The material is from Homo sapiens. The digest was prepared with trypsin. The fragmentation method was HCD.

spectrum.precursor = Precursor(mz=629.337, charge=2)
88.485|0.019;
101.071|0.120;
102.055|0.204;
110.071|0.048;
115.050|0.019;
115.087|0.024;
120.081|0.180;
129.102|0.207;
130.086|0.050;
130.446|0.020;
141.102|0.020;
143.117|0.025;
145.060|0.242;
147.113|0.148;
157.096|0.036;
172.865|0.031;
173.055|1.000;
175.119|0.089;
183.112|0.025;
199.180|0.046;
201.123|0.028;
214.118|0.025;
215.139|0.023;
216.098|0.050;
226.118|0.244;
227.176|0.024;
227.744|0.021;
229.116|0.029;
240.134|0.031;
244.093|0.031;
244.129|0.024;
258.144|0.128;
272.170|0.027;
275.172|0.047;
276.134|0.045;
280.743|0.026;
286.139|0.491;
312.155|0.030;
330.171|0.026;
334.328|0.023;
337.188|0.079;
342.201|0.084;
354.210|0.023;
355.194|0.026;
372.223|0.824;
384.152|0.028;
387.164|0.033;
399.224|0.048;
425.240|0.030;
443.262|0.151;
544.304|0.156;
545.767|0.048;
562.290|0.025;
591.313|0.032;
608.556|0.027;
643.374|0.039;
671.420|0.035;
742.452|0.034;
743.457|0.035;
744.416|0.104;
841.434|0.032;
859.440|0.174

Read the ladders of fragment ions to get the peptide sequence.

The precursor's neutral mass is 1256.659 Da, given m/z 629.337 and charge 2+.

y-ion series, C-terminus onward, starting at 19.018 (water plus a proton):
y1 147.113: +128.095 = K
y2 275.172: +128.059 = Q
y3 372.223: +97.051 = P
y4 443.262: +71.039 = A
y5 544.304: +101.042 = T
y6 643.374: +99.070 = V
y7 744.416: +101.042 = T
y8 859.440: +115.024 = D
From the end of the y ladder to the whole peptide (MH+): 398.23 = a gap, not read here

b series, N-terminal residue first, counted from a proton (1.007):
b(n) 173.055: +172.048 = a gap (could be D + G, in either order)
b(n) 286.139: +113.084 = L/I
b(n) 399.224: +113.085 = L/I

Result: <gap 172.048>LLDTVTAPQK, incomplete where a mass is shown. Read L as L or I.

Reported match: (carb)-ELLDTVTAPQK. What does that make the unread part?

172.048 Da is (carb)-E, whose residues add up to 172.048.
Total: 1256.661 Da calculated, 1256.659 Da from the precursor.

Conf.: almost certain
Peak annotations:
* 101.071 = immonium Q
* 102.055 = immonium E
* 129.102 = y1-H2O
* 130.086 = y1-NH3
* 145.060 = a1
* 147.113 = y1
* 173.055 = b1
* 183.112 = internal-TV-H2O
* 199.180 = internal-LL-CO
* 201.123 = internal-TV
* 226.118 = internal-PQ
* 227.176 = internal-LL
* 229.116 = internal-LD
* 258.144 = a2
* 275.172 = y2
* 286.139 = b2
* 342.201 = internal-LLD
* 354.210 = y3-H2O
* 355.194 = y3-NH3
* 372.223 = y3
* 399.224 = b3
* 443.262 = y4
* 544.304 = y5
* 643.374 = y6
* 744.416 = y7
* 841.434 = y8-H2O
* 859.440 = y8